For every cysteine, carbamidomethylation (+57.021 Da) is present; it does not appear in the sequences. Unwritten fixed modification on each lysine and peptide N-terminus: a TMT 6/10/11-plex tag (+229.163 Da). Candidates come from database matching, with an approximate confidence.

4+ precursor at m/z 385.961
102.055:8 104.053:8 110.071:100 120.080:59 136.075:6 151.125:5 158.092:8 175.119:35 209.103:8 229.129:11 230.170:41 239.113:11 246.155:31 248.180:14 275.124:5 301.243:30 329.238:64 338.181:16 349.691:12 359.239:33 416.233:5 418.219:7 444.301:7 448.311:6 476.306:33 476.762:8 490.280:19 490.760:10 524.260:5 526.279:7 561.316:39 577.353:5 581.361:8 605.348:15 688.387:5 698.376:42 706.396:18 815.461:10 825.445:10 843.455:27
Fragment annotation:
175.119  y1
246.155  y2
359.239  y3
490.280  y4
561.316  y5
698.376  y6
349.691  y6++
418.219  y7++
329.238  b1
476.306  b2
605.348  b3
706.396  b4
843.455  b5
490.760  b6++
526.279  b7++
158.092  y1-NH3
229.129  y2-NH3
524.260  y9-H2O++
688.387  b4-H2O
825.445  b5-H2O
301.243  a1
448.311  a2
577.353  a3
815.461  a5
209.103  int HA
239.113  int TH
275.124  int HH
102.055  E immonium
104.053  M immonium
110.071  H immonium
120.080  F immonium
230.170  intact tag
Top candidate: VFETHHAMIAR [0.99]
Monoisotopic mass: 1539.8183 Da; Explained intensity: 91%; Bond coverage: 10 of 10; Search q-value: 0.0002; Protein match: Isoleucine--tRNA ligase, cytoplasmic (CTHT_0007350, G0RYN8); Position in protein: 1023-1033; Precursor neutral mass: 1539.815 Da

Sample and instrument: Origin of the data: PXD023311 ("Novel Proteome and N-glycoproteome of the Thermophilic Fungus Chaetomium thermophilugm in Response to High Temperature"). Derived from Thermochaetoides thermophila. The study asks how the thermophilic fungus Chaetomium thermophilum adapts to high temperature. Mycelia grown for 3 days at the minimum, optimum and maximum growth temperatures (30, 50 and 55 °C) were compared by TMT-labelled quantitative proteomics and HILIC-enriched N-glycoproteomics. Conditions of this sample: strain: CGMCC 3.17990; material: mycelium; medium: CCM medium; time: 3 days growth; temperature: 30, 50 and 55 °C mixed in one TMT set; fraction: 14. Proteins were subjected to digestion with trypsin. The fragmentation method was HCD, and the measurements were made on Q Exactive Plus.